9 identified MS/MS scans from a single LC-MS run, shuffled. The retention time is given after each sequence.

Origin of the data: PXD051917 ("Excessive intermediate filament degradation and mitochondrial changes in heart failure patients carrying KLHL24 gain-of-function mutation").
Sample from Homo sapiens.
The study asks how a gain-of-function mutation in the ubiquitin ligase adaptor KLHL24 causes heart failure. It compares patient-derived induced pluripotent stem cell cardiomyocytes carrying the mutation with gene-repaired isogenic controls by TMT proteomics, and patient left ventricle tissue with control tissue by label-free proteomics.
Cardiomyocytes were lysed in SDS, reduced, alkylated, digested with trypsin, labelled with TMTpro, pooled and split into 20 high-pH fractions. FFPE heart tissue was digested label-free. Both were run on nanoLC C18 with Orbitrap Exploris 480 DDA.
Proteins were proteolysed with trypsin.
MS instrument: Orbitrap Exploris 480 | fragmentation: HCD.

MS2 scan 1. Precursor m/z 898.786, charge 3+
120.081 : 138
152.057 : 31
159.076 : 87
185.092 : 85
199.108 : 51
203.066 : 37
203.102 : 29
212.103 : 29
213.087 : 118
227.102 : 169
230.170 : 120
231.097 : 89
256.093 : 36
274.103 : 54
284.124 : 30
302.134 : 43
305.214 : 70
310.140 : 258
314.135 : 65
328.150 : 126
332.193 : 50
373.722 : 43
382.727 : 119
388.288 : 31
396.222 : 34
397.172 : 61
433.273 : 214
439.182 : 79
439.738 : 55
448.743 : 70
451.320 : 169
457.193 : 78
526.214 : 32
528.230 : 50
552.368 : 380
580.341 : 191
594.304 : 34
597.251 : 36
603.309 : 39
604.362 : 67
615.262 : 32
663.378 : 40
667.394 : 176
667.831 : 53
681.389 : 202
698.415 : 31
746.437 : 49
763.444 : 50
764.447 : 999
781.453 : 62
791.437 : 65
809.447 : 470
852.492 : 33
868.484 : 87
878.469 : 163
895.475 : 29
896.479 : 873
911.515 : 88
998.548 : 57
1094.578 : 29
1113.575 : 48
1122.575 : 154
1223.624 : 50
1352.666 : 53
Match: [TMTpro]-QFTQSPETEASADSFPDTK[TMTpro]
P(correct): 99%
Labelled peaks: 451.32 -> y1 | 552.37 -> y2 | 667.39 -> y3 | 764.45 -> y4 | 382.73 -> y4²⁺ | 911.52 -> y5 | 998.55 -> y6 | 1113.58 -> y7 | 433.27 -> b1 | 580.34 -> b2 | 681.39 -> b3 | 809.45 -> b4 | 896.48 -> b5 | 1122.58 -> b7 | 1223.62 -> b8 | 1352.67 -> b9 | 746.44 -> y4-H2O | 373.72 -> y4-H2O²⁺ | 663.38 -> b3-H2O | 791.44 -> b4-H2O | 878.47 -> b5-H2O | 781.45 -> a4 | 868.48 -> a5 | 1094.58 -> a7 | 159.08 -> int(AS) | 185.09 -> int(SP) | 199.11 -> int(PE-CO) | 203.07 -> int(DS) | 203.10 -> int(ET-CO) | 213.09 -> int(PD) | 227.10 -> int(PE) | 231.10 -> int(ET) | 256.09 -> int(SAD-H2O) | 274.10 -> int(SAD) | 284.12 -> int(TEA-H2O) | 302.13 -> int(TEA) | 310.14 -> int(PET-H2O) | 314.14 -> int(SPE) | 328.15 -> int(PET) | 457.19 -> int(PETE) | 528.23 -> int(PETEA) | 615.26 -> int(PETEAS) | 120.08 -> F immonium | 305.21 -> cleaved tag
Retention time: 88.3 min

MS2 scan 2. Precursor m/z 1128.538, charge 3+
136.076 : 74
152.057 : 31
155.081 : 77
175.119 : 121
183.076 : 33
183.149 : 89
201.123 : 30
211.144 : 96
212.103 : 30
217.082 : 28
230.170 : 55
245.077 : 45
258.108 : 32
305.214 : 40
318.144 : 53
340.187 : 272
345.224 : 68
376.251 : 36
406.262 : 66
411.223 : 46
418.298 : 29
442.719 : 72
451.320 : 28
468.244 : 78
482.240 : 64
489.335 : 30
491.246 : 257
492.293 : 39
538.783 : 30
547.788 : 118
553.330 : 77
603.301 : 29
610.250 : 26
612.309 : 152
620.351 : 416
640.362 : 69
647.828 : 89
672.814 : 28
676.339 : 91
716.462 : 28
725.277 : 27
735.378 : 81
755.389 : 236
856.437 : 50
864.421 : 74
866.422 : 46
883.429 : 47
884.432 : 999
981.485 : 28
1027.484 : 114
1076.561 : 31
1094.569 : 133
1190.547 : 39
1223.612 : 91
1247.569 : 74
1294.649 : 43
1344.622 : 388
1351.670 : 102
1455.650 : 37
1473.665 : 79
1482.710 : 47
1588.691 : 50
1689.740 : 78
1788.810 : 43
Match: [TMTpro]-TFSDEPLEAGMIVTDEPGYYEDGAFGIR
P(correct): 99%
Labelled peaks: 175.12 -> y1 | 345.22 -> y3 | 492.29 -> y4 | 620.35 -> y6 | 735.38 -> y7 | 864.42 -> y8 | 1027.48 -> y9 | 1190.55 -> y10 | 1247.57 -> y11 | 1344.62 -> y12 | 672.81 -> y12²⁺ | 1473.67 -> y13 | 1588.69 -> y14 | 1689.74 -> y15 | 1788.81 -> y16 | 406.26 -> b1 | 553.33 -> b2 | 640.36 -> b3 | 755.39 -> b4 | 884.43 -> b5 | 981.49 -> b6 | 1094.57 -> b7 | 1223.61 -> b8 | 1294.65 -> b9 | 1351.67 -> b10 | 1482.71 -> b11 | 1455.65 -> y13-H2O | 866.42 -> b5-H2O | 1076.56 -> b7-H2O | 856.44 -> a5 | 155.08 -> int(PG) | 183.15 -> int(PL-CO) | 201.12 -> int(VT) | 211.14 -> int(PL) | 217.08 -> int(TD) | 245.08 -> int(DE) | 258.11 -> int(EAG) | 318.14 -> int(PGY) | 340.19 -> int(EPL) | 411.22 -> int(PLEA) | 468.24 -> int(PLEAG) | 610.25 -> int(PGYYE) | 725.28 -> int(PGYYED) | 136.08 -> Y immonium | 305.21 -> cleaved tag
Retention time: 127.8 min

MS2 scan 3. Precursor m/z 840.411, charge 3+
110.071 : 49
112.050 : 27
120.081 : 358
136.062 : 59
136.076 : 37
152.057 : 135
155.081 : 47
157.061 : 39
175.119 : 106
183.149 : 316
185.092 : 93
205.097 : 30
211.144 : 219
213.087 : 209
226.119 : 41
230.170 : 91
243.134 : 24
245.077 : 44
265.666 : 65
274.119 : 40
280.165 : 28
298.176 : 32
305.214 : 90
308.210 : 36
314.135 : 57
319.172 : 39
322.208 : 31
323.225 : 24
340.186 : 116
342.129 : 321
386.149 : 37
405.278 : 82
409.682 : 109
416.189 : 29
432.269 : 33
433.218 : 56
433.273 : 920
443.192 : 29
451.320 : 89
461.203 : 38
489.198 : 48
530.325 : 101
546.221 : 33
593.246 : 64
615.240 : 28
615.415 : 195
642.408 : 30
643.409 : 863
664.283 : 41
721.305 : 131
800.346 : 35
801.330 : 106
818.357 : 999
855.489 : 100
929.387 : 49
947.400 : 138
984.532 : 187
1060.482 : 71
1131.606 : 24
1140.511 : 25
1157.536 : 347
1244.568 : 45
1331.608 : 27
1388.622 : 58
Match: [TMTpro]-QPLPDEFGSSPLEPGAC[Carbamidomethyl]NGSR
P(correct): 99%
Labelled peaks: 175.12 -> y1 | 319.17 -> y3 | 433.22 -> y4 | 593.25 -> y5 | 664.28 -> y6 | 721.31 -> y7 | 818.36 -> y8 | 409.68 -> y8²⁺ | 947.40 -> y9 | 1060.48 -> y10 | 1157.54 -> y11 | 1244.57 -> y12 | 1331.61 -> y13 | 1388.62 -> y14 | 433.27 -> b1 | 530.33 -> b2 | 643.41 -> b3 | 855.49 -> b5 | 984.53 -> b6 | 1131.61 -> b7 | 416.19 -> y4-NH3 | 800.35 -> y8-H2O | 801.33 -> y8-NH3 | 929.39 -> y9-H2O | 1140.51 -> y11-NH3 | 405.28 -> a1 | 615.42 -> a3 | 155.08 -> int(PG) | 183.15 -> int(PL-CO) | 185.09 -> int(SP) | 205.10 -> int(FG) | 211.14 -> int(PL) | 213.09 -> int(PD) | 226.12 -> int(PGA) | 243.13 -> int(LE) | 245.08 -> int(DE) | 280.17 -> int(SPL-H2O) | 298.18 -> int(SPL) | 340.19 -> int(PLE) | 342.13 -> int(PDE) | 386.15 -> int(PGAC[Carbamidomethyl]) | 489.20 -> int(PDEF) | 546.22 -> int(PDEFG) | 120.08 -> F immonium | 305.21 -> cleaved tag
Retention time: 95.3 min

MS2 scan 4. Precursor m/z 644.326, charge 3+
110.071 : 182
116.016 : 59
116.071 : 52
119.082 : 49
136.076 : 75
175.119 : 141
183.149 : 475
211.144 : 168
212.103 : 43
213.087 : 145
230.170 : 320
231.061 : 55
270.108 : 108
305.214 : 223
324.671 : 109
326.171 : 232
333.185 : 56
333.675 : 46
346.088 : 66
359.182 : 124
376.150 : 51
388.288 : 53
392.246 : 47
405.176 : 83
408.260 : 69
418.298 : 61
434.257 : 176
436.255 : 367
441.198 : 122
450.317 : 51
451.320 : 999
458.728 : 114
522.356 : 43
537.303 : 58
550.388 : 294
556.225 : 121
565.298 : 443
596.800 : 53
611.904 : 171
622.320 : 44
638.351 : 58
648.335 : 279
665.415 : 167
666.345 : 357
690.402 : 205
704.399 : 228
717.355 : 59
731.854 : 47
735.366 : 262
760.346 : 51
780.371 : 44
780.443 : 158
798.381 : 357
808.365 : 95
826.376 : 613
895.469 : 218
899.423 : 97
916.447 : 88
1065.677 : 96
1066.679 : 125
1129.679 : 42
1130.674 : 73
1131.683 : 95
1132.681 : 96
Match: [TMTpro]-METC[Carbamidomethyl]PLDDDVK[TMTpro]
P(correct): 99%
Labelled peaks: 451.32 -> y1 | 550.39 -> y2 | 665.42 -> y3 | 780.44 -> y4 | 895.47 -> y5 | 436.26 -> b1 | 565.30 -> b2 | 666.35 -> b3 | 826.38 -> b4 | 648.34 -> b3-H2O | 808.37 -> b4-H2O | 408.26 -> a1 | 537.30 -> a2 | 638.35 -> a3 | 798.38 -> a4 | 183.15 -> int(PL-CO) | 211.14 -> int(PL) | 231.06 -> int(DD) | 326.17 -> int(PLD) | 346.09 -> int(DDD) | 441.20 -> int(PLDD) | 556.23 -> int(PLDDD) | 305.21 -> cleaved tag
Retention time: 86.5 min

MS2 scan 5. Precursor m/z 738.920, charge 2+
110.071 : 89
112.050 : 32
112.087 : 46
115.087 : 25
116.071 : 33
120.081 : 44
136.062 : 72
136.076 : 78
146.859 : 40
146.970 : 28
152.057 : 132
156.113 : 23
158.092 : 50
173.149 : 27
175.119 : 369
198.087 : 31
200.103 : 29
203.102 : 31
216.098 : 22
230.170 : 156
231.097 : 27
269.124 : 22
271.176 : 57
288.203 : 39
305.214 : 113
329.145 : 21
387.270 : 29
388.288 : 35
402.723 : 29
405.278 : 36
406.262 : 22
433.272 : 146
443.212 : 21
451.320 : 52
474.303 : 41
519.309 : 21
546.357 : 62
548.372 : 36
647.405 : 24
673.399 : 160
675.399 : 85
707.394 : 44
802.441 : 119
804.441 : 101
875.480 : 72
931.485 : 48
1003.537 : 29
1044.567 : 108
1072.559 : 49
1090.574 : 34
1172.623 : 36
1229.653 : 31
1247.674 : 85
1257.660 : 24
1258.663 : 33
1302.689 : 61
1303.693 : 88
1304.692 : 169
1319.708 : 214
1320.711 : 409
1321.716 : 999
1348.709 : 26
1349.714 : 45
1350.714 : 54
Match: [TMTpro]-QIEEAQSVLR
P(correct): 99%
Labelled peaks: 175.12 -> y1 | 288.20 -> y2 | 387.27 -> y3 | 474.30 -> y4 | 673.40 -> y6 | 802.44 -> y7 | 931.49 -> y8 | 1044.57 -> y9 | 433.27 -> b1 | 546.36 -> b2 | 675.40 -> b3 | 804.44 -> b4 | 875.48 -> b5 | 1003.54 -> b6 | 1090.57 -> b7 | 158.09 -> y1-NH3 | 271.18 -> y2-NH3 | 1072.56 -> b7-H2O | 405.28 -> a1 | 647.41 -> a3 | 329.15 -> int(EAQ) | 443.21 -> int(IEEA) | 112.09 -> R-NH3 immonium | 305.21 -> cleaved tag
Retention time: 80.7 min

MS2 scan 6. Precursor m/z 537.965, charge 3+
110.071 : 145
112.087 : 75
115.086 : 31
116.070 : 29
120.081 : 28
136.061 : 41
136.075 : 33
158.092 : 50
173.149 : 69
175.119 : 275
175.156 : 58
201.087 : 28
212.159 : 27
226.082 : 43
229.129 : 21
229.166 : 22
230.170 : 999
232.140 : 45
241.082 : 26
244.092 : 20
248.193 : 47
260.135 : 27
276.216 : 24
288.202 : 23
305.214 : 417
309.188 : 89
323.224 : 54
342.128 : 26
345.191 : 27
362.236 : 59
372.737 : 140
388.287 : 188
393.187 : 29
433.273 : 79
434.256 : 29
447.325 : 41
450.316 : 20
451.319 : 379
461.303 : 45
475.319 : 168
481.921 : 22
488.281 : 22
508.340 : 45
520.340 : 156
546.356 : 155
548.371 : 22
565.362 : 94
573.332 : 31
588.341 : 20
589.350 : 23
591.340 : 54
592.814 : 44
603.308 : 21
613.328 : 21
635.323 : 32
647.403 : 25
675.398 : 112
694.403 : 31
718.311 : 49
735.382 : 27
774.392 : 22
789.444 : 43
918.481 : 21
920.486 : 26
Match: [TMTpro]-GLAENEENK[TMTpro]
P(correct): 99%
Labelled peaks: 451.32 -> y1 | 565.36 -> y2 | 694.40 -> y3 | 362.24 -> b1 | 475.32 -> b2 | 546.36 -> b3 | 675.40 -> b4 | 789.44 -> b5 | 918.48 -> b6 | 447.33 -> a2 | 647.40 -> a4 | 305.21 -> cleaved tag
Retention time: 62.9 min

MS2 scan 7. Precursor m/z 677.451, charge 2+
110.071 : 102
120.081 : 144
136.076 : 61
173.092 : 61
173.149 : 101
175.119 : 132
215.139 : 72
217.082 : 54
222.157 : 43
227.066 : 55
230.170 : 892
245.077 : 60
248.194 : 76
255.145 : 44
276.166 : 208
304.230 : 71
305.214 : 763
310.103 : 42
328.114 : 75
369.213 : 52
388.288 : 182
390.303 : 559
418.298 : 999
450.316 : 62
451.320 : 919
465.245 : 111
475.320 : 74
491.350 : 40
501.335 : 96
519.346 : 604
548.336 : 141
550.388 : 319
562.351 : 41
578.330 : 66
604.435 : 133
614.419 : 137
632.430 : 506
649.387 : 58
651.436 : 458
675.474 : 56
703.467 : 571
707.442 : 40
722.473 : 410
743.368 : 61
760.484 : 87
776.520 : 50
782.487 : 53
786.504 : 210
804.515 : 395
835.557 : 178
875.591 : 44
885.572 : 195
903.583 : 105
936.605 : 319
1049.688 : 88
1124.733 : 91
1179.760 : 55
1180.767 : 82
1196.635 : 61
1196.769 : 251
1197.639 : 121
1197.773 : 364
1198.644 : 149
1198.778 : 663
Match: [TMTpro]-ITLATVK[TMTpro]
P(correct): 99%
Labelled peaks: 451.32 -> y1 | 550.39 -> y2 | 651.44 -> y3 | 722.47 -> y4 | 835.56 -> y5 | 936.61 -> y6 | 418.30 -> b1 | 519.35 -> b2 | 632.43 -> b3 | 703.47 -> b4 | 804.52 -> b5 | 903.58 -> b6 | 501.34 -> b2-H2O | 614.42 -> b3-H2O | 786.50 -> b5-H2O | 885.57 -> b6-H2O | 390.30 -> a1 | 491.35 -> a2 | 604.44 -> a3 | 675.47 -> a4 | 776.52 -> a5 | 875.59 -> a6 | 173.09 -> int(AT) | 215.14 -> int(TL) | 305.21 -> cleaved tag
Retention time: 94.5 min

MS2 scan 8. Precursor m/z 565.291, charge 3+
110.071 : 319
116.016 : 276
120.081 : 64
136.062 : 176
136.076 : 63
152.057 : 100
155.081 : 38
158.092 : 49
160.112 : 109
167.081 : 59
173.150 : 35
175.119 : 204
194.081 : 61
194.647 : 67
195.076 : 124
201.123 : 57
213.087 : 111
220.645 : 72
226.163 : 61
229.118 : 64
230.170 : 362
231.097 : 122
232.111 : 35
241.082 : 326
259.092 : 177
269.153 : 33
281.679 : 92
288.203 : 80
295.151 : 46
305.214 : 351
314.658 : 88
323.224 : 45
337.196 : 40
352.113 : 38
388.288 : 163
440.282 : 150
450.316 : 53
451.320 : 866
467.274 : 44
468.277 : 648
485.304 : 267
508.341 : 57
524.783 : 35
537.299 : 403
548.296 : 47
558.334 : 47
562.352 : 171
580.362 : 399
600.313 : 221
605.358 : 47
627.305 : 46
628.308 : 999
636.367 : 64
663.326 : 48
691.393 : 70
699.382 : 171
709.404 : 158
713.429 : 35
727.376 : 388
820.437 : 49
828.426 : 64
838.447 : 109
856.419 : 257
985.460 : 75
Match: [TMTpro]-YC[Carbamidomethyl]VEEEEK[TMTpro]
P(correct): 99%
Labelled peaks: 451.32 -> y1 | 226.16 -> y1²⁺ | 580.36 -> y2 | 709.40 -> y3 | 838.45 -> y4 | 468.28 -> b1 | 628.31 -> b2 | 727.38 -> b3 | 856.42 -> b4 | 985.46 -> b5 | 562.35 -> y2-H2O | 281.68 -> y2-H2O²⁺ | 691.39 -> y3-H2O | 820.44 -> y4-H2O | 524.78 -> y6-H2O²⁺ | 440.28 -> a1 | 600.31 -> a2 | 699.38 -> a3 | 828.43 -> a4 | 201.12 -> int(VE-CO) | 229.12 -> int(VE) | 231.10 -> int(EE-CO) | 241.08 -> int(EE-H2O) | 259.09 -> int(EE) | 136.08 -> Y immonium | 305.21 -> cleaved tag
Retention time: 70.2 min

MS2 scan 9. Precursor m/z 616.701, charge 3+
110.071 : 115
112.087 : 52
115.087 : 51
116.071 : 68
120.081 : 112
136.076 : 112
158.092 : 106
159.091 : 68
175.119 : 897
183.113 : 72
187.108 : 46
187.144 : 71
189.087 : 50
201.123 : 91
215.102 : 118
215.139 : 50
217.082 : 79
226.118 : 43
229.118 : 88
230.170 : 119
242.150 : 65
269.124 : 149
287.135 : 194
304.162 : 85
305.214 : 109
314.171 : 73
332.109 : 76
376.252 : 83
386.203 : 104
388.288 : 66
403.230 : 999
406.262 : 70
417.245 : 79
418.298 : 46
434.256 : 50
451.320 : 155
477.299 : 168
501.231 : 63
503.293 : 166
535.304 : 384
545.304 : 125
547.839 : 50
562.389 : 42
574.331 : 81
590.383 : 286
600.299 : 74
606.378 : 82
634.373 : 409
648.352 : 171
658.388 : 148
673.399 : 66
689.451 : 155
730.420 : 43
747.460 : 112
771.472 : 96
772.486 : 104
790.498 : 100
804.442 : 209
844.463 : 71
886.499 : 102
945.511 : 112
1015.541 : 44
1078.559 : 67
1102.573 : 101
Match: [TMTpro]-ATLVTITNNIGSIAR
P(correct): 99%
Labelled peaks: 175.12 -> y1 | 503.29 -> y5 | 730.42 -> y7 | 844.46 -> y8 | 945.51 -> y9 | 376.25 -> b1 | 477.30 -> b2 | 590.38 -> b3 | 689.45 -> b4 | 790.50 -> b5 | 158.09 -> y1-NH3 | 772.49 -> b5-H2O | 562.39 -> a3 | 112.09 -> R-NH3 immonium | 305.21 -> cleaved tag
Further peaks fit a co-eluting peptide: [TMTpro]-TEVLSEDLLQIER (3+), giving 304.16 -> y2 | 417.25 -> y3 | 535.30 -> b2 | 545.30 -> y4 | 634.37 -> b3 | 658.39 -> y5 | 747.46 -> b4 | 771.47 -> y6 | 886.50 -> y7 | 1015.54 -> y8 | 1078.56 -> b7 | 1102.57 -> y9
Retention time: 112.8 min